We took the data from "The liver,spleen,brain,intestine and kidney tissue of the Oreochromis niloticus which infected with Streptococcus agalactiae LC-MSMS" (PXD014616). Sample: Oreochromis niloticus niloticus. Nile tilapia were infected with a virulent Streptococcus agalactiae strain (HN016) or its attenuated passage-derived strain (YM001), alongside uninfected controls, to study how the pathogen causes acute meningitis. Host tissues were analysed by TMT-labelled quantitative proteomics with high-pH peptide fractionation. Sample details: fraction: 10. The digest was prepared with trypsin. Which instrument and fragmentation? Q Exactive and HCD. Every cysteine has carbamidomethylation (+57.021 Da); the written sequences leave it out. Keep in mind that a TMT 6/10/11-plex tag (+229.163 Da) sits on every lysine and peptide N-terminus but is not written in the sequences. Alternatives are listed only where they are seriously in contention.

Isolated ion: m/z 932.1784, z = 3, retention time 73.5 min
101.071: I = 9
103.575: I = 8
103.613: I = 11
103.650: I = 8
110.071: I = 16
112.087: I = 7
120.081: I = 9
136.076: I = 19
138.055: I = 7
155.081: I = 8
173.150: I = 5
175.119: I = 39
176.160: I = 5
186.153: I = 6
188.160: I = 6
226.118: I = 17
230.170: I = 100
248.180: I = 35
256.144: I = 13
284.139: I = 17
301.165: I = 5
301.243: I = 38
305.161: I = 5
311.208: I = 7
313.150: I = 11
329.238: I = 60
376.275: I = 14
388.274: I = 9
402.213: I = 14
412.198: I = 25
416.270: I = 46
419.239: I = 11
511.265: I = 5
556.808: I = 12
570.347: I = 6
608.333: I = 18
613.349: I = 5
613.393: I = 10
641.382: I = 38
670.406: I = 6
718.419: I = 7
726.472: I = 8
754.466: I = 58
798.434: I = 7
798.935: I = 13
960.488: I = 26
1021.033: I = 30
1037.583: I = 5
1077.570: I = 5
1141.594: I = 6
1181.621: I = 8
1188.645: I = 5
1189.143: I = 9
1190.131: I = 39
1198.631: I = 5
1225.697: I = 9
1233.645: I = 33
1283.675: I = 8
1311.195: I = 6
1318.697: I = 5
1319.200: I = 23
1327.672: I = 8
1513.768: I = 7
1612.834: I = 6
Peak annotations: 101.071: imm Q; 112.087: imm R-NH3; 120.081: imm F; 155.081: PG internal; 175.119: y1; 226.118: QP internal; 230.170: cleaved tag; 256.144: PW-CO internal; 284.139: PW internal; 301.243: a1; 305.161: y2-NH3; 313.150: SPGA internal; 329.238: b1; 388.274: a2; 402.213: y3-NH3; 412.198: PWQ internal; 416.270: b2; 419.239: y3; 511.265: PWQV internal; 570.347: b4; 608.333: y11^2+; 641.382: b5; 726.472: a6; 754.466: b6; 960.488: y9; 1021.033: y18^2+; 1077.570: y19^2+; 1141.594: y21^2+; 1181.621: y22-NH3^2+; 1188.645: b21^2+; 1189.143: b21^2+ 13C; 1190.131: y22^2+; 1198.631: y11-NH3; 1233.645: y23^2+; 1327.672: y12-NH3; 1513.768: y14-NH3; 1612.834: y15-NH3
Peptide: VSPGAIPWQVSVEVRPTGSAQPFR
Confidence in the match: 90%
Chemical formula: C124[13C]4H201N34[15N]O35
Monoisotopic mass: 2793.5129 Da
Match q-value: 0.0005
Protein: trypsin (habp2, A0A669DNA3)
Location: 507-530
Taxon: Oreochromis niloticus
Precursor neutral mass: 2793.513 Da
Stretches of unproven order: P7-E13, V14-R15, P16-Q21, P22-F23